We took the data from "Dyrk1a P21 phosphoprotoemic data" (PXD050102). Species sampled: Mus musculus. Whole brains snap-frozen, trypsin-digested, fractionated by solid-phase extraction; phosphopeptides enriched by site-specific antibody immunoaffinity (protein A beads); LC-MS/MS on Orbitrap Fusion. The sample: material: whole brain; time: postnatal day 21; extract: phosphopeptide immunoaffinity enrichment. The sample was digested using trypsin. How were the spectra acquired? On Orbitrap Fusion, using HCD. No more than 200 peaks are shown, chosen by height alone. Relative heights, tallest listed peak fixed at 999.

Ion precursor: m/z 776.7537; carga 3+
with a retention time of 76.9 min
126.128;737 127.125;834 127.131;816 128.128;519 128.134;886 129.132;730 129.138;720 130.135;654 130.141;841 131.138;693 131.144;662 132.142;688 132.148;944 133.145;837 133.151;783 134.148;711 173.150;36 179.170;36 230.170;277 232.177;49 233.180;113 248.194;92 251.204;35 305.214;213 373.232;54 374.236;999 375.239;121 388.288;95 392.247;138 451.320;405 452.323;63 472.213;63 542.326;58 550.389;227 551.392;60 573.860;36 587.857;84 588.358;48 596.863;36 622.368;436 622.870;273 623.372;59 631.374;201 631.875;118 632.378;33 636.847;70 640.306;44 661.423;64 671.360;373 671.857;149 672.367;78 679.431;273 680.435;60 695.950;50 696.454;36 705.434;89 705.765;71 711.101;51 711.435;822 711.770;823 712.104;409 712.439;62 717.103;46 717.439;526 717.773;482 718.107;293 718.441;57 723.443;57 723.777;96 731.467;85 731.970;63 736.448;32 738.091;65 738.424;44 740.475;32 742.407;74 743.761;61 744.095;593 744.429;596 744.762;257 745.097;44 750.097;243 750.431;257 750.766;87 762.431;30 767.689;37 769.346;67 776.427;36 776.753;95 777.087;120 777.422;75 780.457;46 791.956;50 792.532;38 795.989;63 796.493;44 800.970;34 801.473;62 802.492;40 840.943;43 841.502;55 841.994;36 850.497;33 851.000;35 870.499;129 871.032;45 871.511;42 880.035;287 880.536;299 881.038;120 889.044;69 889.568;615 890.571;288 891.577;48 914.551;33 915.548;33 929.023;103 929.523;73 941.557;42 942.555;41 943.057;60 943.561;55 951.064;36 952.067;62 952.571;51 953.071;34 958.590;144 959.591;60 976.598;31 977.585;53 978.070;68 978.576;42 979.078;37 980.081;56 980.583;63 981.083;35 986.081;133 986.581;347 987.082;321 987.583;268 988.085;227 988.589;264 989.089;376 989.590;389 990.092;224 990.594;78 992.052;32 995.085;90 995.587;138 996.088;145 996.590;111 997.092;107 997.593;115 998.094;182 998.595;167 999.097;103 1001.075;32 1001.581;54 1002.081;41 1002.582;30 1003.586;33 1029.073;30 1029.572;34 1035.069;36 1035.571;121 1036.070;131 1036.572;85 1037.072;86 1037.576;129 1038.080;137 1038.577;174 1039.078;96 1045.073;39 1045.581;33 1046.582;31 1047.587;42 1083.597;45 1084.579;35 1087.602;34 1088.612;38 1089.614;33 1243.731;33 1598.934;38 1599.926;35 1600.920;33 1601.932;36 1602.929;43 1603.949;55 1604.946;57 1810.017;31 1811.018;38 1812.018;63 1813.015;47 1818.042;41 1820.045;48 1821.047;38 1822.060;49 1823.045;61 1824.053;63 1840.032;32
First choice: [+304.2071]-S[+79.9663]PAEAK[+304.2071]S[+79.9663]PIEVK[+304.2071] (secure, 99%)
Molecular formula: C79[13C]21H171N17[15N]6O34P2
Theoretical neutral mass: 2327.2361 Da
Precursor mass error: +1.4 ppm
Protein: Neurofilament heavy polypeptide (Nefh, P19246)
Taxon: Mus musculus
Neutral mass: 2327.239 Da
Annotated peaks:
132.148  reporter ion
128.134  reporter ion
130.141  reporter ion
133.145  reporter ion
127.125  reporter ion
127.131  reporter ion
133.151  reporter ion
126.128  reporter ion
129.132  reporter ion
129.138  reporter ion
134.148  reporter ion
131.138  reporter ion
132.142  reporter ion
131.144  reporter ion
130.135  reporter ion
889.568  y5
744.429  precursor-H3PO4+++ M+1
744.095  precursor-H3PO4+++
128.128  reporter ion
451.320  y1
880.536  y11-H3PO4++ M+1
890.571  y5 M+1
880.035  y11-H3PO4++
679.431  y3
744.762  precursor-H3PO4+++ M+2
550.389  y2
305.214  tag ion
958.590  y6-H3PO4
881.038  y11-H3PO4++ M+2
777.087  precursor+++ M+1
929.023  y11++
776.753  precursor+++
731.467  y8-H3PO4++
587.857  b6-H3PO4++
777.422  precursor+++ M+2
742.407  b5-H3PO4
929.523  y11++ M+1
636.847  b6++
769.346  b4
661.423  y3-H2O
472.213  b1
731.970  y8-H3PO4++ M+1
452.323  y1 M+1
795.989  y9-H3PO4++
551.392  y2 M+1
680.435  y3 M+1
959.591  y6-H3PO4 M+1
542.326  b3-H3PO4
695.950  y7-H3PO4++
588.358  b6-H3PO4++ M+1
891.577  y5 M+2
780.457  y8++
640.306  b3
745.097  precursor-H3PO4+++ M+3
796.493  y9-H3PO4++ M+1
840.943  b10-H3PO4++
696.454  y7-H3PO4++ M+1